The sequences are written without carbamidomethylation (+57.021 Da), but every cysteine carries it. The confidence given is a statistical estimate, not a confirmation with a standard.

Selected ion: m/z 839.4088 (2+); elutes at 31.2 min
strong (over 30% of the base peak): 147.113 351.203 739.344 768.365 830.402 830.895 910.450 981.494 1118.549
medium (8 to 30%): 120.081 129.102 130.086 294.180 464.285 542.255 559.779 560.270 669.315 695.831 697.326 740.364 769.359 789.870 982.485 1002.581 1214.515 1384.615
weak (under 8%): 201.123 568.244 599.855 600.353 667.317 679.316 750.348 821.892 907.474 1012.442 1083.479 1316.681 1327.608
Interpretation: VTSGNTHAPSMMIGFK 0.99
Molecular formula: C72H116N20O22S2 | Precursor mass error: +1.0 ppm | Explained intensity: 87% | Cleavages seen: 12 of 15 | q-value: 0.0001 | Protein match: Glucose-methanol-choline oxidoreductase N-terminal domain-containing protein (PSYICH_LOCUS8905, A0A9P0CX51) | Location: 586-601 | Neutral mass: 1676.803 Da
Peak labels:
* 147.113 = y(1)
* 294.180 = y(2)
* 351.203 = y(3)
* 464.285 = y(4)
* 910.450 = y(8)
* 981.494 = y(9)
* 1118.549 = y(10)
* 559.779 = y(10)(2+)
* 667.317 = y(12)(2+)
* 695.831 = y(13)(2+)
* 739.344 = y(14)(2+)
* 789.870 = y(15)(2+)
* 201.123 = b(2)
* 560.270 = b(6)
* 697.326 = b(7)
* 768.365 = b(8)
* 1083.479 = b(11)
* 542.255 = b(11)(2+)
* 1214.515 = b(12)
* 1327.608 = b(13)
* 1384.615 = b(14)
* 129.102 = y(1)-H2O
* 130.086 = y(1)-NH3
* 679.316 = b(7)-H2O
* 750.348 = b(8)-H2O
* 740.364 = a(8)
* 830.402 = prec-H2O(2+)
* 830.895 = prec-NH3(2+)
* 120.081 = Imm-F

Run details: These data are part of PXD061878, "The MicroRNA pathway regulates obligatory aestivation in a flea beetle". Taxonomy: Psylliodes chrysocephalus. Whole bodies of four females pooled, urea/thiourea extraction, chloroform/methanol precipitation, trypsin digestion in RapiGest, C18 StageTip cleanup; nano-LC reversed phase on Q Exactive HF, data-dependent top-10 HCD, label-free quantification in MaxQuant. Sample details: material: whole body, adult females (pool of 4). For digestion, trypsin was used. The peptide ions were fragmented by HCD.